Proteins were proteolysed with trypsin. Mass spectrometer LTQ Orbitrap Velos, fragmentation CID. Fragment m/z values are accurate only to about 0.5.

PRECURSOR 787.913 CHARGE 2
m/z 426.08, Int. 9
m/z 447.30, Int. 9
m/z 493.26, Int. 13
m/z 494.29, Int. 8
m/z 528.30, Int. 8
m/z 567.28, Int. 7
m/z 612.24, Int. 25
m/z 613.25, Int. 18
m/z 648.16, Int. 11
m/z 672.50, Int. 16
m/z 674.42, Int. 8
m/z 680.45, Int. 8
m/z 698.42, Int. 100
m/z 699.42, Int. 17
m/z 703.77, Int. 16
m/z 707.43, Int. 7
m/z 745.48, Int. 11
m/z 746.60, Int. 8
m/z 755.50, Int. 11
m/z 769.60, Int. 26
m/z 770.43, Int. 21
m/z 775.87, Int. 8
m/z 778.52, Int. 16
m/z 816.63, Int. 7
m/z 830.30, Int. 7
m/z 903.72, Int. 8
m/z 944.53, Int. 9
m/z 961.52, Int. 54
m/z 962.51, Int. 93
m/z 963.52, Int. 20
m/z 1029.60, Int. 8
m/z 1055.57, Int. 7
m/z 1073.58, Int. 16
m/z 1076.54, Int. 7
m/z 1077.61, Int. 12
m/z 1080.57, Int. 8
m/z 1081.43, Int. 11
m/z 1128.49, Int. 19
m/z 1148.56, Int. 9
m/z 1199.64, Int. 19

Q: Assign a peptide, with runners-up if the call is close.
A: GLMTVEQAAQVAQTK (firm)

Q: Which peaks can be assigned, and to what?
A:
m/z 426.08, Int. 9 none
m/z 447.30, Int. 9 y(4)
m/z 493.26, Int. 13 none
m/z 494.29, Int. 8 none
m/z 528.30, Int. 8 none
m/z 567.28, Int. 7 none
m/z 612.24, Int. 25 none
m/z 613.25, Int. 18 none
m/z 648.16, Int. 11 none
m/z 672.50, Int. 16 none
m/z 674.42, Int. 8 y(6)
m/z 680.45, Int. 8 none
m/z 698.42, Int. 100 none
m/z 699.42, Int. 17 none
m/z 703.77, Int. 16 none
m/z 707.43, Int. 7 none
m/z 745.48, Int. 11 y(7)
m/z 746.60, Int. 8 none
m/z 755.50, Int. 11 none
m/z 769.60, Int. 26 none
m/z 770.43, Int. 21 none
m/z 775.87, Int. 8 none
m/z 778.52, Int. 16 none
m/z 816.63, Int. 7 y(8)
m/z 830.30, Int. 7 b(8)
m/z 903.72, Int. 8 none
m/z 944.53, Int. 9 y(9)
m/z 961.52, Int. 54 none
m/z 962.51, Int. 93 none
m/z 963.52, Int. 20 none
m/z 1029.60, Int. 8 b(10)
m/z 1055.57, Int. 7 y(10)-H2O
m/z 1073.58, Int. 16 y(10)
m/z 1076.54, Int. 7 none
m/z 1077.61, Int. 12 none
m/z 1080.57, Int. 8 none
m/z 1081.43, Int. 11 none
m/z 1128.49, Int. 19 b(11)
m/z 1148.56, Int. 9 none
m/z 1199.64, Int. 19 b(12)

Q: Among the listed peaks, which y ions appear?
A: y4, y6, y7, y8, y9 and y10.

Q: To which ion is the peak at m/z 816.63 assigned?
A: For m/z 816.63, the assignment is y(8): the last 8 residues (AAQVAQTK), charge 1+.